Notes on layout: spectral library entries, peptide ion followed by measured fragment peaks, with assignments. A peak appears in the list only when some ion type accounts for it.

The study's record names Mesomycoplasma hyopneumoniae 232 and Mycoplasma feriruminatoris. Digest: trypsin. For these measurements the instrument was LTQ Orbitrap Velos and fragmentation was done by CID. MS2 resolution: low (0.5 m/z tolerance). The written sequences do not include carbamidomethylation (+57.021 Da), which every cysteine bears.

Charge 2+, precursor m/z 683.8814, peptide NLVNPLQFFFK
200.1 148 <a2>
228.1 89 <b2>
294.2 75 <y2>
327.2 261 <b3>
441.2 273 <y3 or b4>
463.8 259 <y7^2>
588.2 208 <y4>
716.6 113 <y5>
779.6 83 <b7>
829.5 145 <y6>
926.5 944 <y7>
927.6 362 <y7 iso1>
1040.6 999 <y8>
1041.6 505 <y8 iso1>
1139.6 475 <y9>
1140.7 236 <y9 iso1>
Match probability: 0.99

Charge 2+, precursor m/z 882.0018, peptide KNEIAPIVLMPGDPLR
354.2 26 <b3-H2O>
385.2 310 <y3>
386.2 54 <y3 iso1>
467.3 24 <b4-H2O>
468.2 36 <b4-NH3>
485.3 33 <b4>
528.3 64 <a5>
538.3 29 <b5-H2O>
556.3 148 <b5>
557.3 42 <y5>
654.4 349 <y6>
655.3 122 <y6 iso1>
766.5 59 <b7>
785.4 200 <y7>
786.4 78 <y7 iso1>
898.5 200 <y8>
899.5 60 <y8 iso1>
978.6 86 <b9>
997.6 163 <y9>
998.6 116 <y9 iso1>
1109.6 683 <b10>
1110.7 268 <y10>
1111.6 49 <y10 iso1>
1207.7 999 <y11>
1208.7 605 <y11 iso1>
1278.8 305 <y12>
1279.7 237 <y12 iso1>
1378.8 230 <b13>
1379.7 152 <b13 iso1>
1392.0 85 <y13>
1392.8 38 <y13 iso1>
1520.8 40 <y14>
1521.9 39 <y14 iso1>
1635.0 36 <y15>
1635.9 32 <y15 iso1>
Match probability: 0.99

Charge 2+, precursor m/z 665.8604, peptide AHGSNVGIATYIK
209.1 182 <b2>
260.2 48 <y2>
266.1 44 <b3>
423.2 116 <y3>
524.3 166 <y4>
548.3 40 <b6-H2O>
549.3 65 <b6-NH3>
566.3 246 <b6>
567.3 48 <b6 iso1>
577.3 52 <y5-H2O>
595.3 266 <y5>
596.4 94 <y5 iso1>
621.5 111 <y12-H2O^2>
623.4 48 <b7>
630.5 679 <y12^2>
708.5 82 <y6>
736.4 183 <b8>
737.5 48 <b8 iso1>
765.5 482 <y7>
766.4 167 <y7 iso1>
807.5 96 <b9>
864.5 98 <y8>
865.6 39 <y8 iso1>
890.5 50 <b10-H2O>
891.5 55 <b10-NH3>
908.6 88 <b10>
978.6 73 <y9>
979.5 38 <y9 iso1>
1054.6 35 <b11-NH3>
1065.6 156 <y10>
1066.6 72 <y10 iso1>
1071.6 101 <b11>
1072.5 45 <b11 iso1>
1104.7 64 <y11-H2O>
1105.8 36 <y11-H2O iso1>
1122.6 999 <y11>
1123.6 580 <y11 iso1>
1184.7 77 <b12>
1185.6 41 <b12 iso1>
Match probability: 0.99